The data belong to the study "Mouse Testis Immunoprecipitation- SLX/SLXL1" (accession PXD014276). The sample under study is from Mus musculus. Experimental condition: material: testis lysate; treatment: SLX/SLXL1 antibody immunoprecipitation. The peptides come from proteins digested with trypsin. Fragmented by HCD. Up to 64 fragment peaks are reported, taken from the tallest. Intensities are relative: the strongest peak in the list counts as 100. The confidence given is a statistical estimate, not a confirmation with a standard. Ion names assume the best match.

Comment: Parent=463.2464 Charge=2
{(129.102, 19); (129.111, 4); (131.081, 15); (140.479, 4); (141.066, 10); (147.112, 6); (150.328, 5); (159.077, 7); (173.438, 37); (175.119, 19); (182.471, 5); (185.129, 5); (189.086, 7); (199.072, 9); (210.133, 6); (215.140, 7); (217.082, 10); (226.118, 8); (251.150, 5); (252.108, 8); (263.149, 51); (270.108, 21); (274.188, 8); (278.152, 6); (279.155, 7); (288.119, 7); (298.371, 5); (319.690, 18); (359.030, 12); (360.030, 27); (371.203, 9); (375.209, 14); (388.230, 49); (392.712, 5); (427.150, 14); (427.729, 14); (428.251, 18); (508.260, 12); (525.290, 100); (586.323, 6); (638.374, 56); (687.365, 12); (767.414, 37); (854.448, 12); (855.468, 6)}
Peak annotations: 175.119: y1+ +R, 274.188: y2+ +V, 388.230: y3+ +N, 525.290: y4+ +H, 263.149: y4++, 638.374: y5+ +L, 319.690: y5++, 767.414: y6+ +E, 854.448: y7+ +S, 427.729: y7++, 159.077: b2+ +AS, 288.119: b3+ +E, 371.203: y3-NH3+, 508.260: y4-NH3+, 375.209: y6-H2O++, 141.066: b2-H2O+, 270.108: b3-H2O+, 131.081: a2+, 189.086: internal SE-CO, 199.072: internal SE-H2O, 217.082: internal SE, 251.150: internal LH, 252.108: internal HN
Putative IDs: {"ASELHNVR": "high"}
Mods: none
Bond coverage: 7 of 7
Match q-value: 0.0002
From protein: Cilia- and flagella-associated protein 410 (Cfap410, Q8C6G1)
Residues: 14-21
Species: Mus musculus